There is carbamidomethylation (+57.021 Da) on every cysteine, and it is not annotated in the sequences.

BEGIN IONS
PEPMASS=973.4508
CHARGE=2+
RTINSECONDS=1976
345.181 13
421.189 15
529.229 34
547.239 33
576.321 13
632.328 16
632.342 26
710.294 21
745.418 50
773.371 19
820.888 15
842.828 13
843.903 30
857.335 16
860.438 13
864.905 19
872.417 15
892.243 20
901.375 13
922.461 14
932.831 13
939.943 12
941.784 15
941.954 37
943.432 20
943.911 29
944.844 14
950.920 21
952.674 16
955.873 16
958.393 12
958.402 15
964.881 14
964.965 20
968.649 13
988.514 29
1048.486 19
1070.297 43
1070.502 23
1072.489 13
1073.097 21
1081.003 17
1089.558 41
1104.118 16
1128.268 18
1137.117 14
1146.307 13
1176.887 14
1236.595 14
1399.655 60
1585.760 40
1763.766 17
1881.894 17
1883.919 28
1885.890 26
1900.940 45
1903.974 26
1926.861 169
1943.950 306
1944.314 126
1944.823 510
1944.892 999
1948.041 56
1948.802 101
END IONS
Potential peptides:
1. SDGTSVYM(ox)TQDLGTAVER	90%
Precursor error: +7.0 ppm
Bond coverage: 10 of 17
Taxon: Chryseobacterium nematophagum
Neutral mass: 1944.887 Da
Residues whose order the peaks leave open: S1-D2, S5-V6, G13-R18
Ion assignments: 1399.655 is y(12) | 745.418 is y(7) | 1089.558 is y(10) | 1585.760 is y(14) | 529.229 is b(6)-H2O | 547.239 is b(6) | 843.903 is y(15)++ | 988.514 is y(9) | 632.342 is y(6) | 710.294 is b(7) | 857.335 is b(8) | 872.417 is y(16)++ | 1236.595 is y(11) | 860.438 is y(8) | 958.393 is b(9)

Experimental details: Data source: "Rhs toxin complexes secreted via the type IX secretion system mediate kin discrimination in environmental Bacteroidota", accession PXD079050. The sample material stems from Chryseobacterium nematophagum. Sample details: material: culture supernatant (secreted proteins); time: overnight culture; extract: TCA precipitation. Proteins were digested with trypsin. Mass spectrometer used: timsTOF HT.